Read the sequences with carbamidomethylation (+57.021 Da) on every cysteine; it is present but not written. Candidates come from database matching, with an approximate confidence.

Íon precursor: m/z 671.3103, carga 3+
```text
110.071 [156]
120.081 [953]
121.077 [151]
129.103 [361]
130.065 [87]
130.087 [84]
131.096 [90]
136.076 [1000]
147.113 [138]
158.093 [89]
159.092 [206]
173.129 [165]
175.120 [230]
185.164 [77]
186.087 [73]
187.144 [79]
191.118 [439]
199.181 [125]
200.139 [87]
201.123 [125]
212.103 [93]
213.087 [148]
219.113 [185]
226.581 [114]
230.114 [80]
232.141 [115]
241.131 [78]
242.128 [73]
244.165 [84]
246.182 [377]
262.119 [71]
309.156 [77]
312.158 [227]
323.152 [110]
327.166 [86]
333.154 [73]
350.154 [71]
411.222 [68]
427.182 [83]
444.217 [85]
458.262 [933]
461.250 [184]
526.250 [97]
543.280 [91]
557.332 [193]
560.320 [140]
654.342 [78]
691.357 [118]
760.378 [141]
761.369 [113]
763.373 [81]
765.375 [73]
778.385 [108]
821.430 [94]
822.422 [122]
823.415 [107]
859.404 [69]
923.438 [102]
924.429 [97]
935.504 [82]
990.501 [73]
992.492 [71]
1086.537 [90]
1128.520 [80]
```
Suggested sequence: AFNPTQAEETYS[-18.0106]MVTANR, about even, 40%; alternatively AFNPTQAEET[-18.0106]YSMVTANR, less likely, 20%; alternatively AFNPTQAEE[-18.0106]TYSMVTANR, less likely, 15%; alternatively AFNPT[-18.0106]QAEETYSMVTANR, less likely, 5%
Precursor neutral mass: 2010.909 Da
What each peak is, taking the likeliest candidate:
ion	m/z
imm(F)	120.081
imm(Y)	136.076
y1-NH3	158.093
y1	175.120
a2	191.118
b2	219.113
PTQ-H2O internal	309.156
PTQ internal	327.166
b3	333.154
y4-NH3	444.217
y4	461.250
y5-NH3	543.280
y5	560.320
y6	691.357
y7	760.378
b8	859.404
y8	923.438

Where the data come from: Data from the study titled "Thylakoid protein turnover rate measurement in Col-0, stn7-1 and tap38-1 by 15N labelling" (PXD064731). The sample was taken from Arabidopsis thaliana. The study asks how state transitions affect thylakoid protein turnover in Arabidopsis. In vivo 15N labelling was used to measure turnover rates in wild type Col-0 and in stn7-1 and tap38-1 knockout mutants, which are locked in State I and State II respectively. Only two wild-type runs, at labelling time points T0 and T1, are present here. Recorded for this sample: strain: Col-0; genotype: wild type; treatment: 15N metabolic labelling. Peptides were produced with trypsin as the protease. Acquired on Orbitrap Exploris 240 with HCD.